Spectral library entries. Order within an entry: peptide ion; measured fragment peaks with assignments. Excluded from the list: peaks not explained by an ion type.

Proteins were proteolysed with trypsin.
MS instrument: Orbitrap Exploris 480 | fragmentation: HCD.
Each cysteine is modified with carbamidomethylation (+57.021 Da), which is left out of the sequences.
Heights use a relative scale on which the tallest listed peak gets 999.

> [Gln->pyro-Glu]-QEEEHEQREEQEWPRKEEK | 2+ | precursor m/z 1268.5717
- 533.292|15 y4
- 765.270|97 b6
- 786.452|55 y6
- 877.438|15 y13-H2O 2+
- 877.941|18 y13-NH3 2+
- 886.437|85 y13 2+
- 893.326|16 b7
- 972.531|161 y7
- 1002.430|58 b15 2+
- 1010.974|20 y15-NH3 2+
- 1019.492|164 y15 2+
- 1049.435|22 b8
- 1066.488|46 b16 2+
- 1074.985|14 y16-H2O 2+
- 1075.501|24 y16-NH3 2+
- 1084.015|111 y16 2+
- 1122.489|15 b17-NH3 2+
- 1131.006|92 b17 2+
- 1140.024|14 y17-NH3 2+
- 1148.538|75 y17 2+
- 1178.478|30 b9
- 1195.521|194 b18 2+
- 1204.527|887 y18-NH3 2+
- 1229.632|91 y9
- 1259.576|389 precursor-H2O 2+
- 1260.071|999 precursor-NH3 2+
- 1307.507|85 b10
- 1358.663|28 y10
- 1435.595|15 b11
- 1564.619|116 b12
- 1750.688|33 b13
- 1771.869|36 y13
How sure: near certain, 99%